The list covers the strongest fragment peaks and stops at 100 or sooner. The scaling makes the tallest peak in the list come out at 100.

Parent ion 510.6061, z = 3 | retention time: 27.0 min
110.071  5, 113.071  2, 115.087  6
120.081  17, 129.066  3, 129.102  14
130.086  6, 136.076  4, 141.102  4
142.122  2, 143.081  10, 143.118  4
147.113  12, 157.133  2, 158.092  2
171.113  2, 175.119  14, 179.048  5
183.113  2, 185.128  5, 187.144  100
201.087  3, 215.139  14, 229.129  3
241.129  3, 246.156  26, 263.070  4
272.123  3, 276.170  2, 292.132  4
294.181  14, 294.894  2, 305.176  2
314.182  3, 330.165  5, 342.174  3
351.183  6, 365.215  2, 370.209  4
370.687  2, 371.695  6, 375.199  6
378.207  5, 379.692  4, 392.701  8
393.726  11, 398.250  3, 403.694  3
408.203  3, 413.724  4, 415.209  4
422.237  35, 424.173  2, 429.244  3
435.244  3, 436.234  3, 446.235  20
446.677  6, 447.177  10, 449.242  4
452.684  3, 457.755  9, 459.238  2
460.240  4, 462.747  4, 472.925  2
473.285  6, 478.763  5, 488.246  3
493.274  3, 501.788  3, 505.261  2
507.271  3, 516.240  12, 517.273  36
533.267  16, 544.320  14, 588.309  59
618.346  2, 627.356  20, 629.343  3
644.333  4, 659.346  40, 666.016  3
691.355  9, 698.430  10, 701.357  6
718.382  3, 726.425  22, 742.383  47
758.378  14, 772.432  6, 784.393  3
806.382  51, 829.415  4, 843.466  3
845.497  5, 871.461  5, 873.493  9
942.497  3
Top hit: TREEK[GG]LAAAAEAR
Estimated confidence: 99%
Mods: a diglycine remnant of ubiquitin on K5 | Share of listed intensity explained: 30% | Taxon: Phaffia rhodozyma | Observed mass: 1528.796 Da | Order not shown by the fragments: T1-E4
Matched peaks:
- 158.09: y1-NH3
- 175.12: y1
- 229.13: y2-NH3
- 241.13: b2-NH3
- 246.16: y2
- 272.12: int(AAE)
- 370.69: b5-H2O++
- 375.20: y3
- 378.21: y8-NH3++
- 379.69: b5++
- 436.23: b6++
- 446.24: y4
- 462.75: b7-H2O++
- 488.25: a4
- 507.27: b8++
- 516.24: b4
- 517.27: y5
- 588.31: y6
- 659.35: y7
- 758.38: b5
- 772.43: y8
- 843.47: a6
- 871.46: b6
- 942.50: b7
Probable second peptide in the scan: RLQTQVFK/2 at m/z 510.30, with y1 147.11, y2 294.18, b3 398.25, b5 627.36, b6 726.43, b7 873.49

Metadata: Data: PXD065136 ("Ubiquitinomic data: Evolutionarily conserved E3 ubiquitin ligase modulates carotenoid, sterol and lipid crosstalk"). The sample under study is from Phaffia rhodozyma. Experimental condition: strain: CBS 6938; material: cells; time: 12 h culture; extract: K-ε-GG ubiquitin remnant peptide enrichment. The protein sample was treated with trypsin for digestion. How were the spectra acquired? On Q Exactive HF-X, using HCD.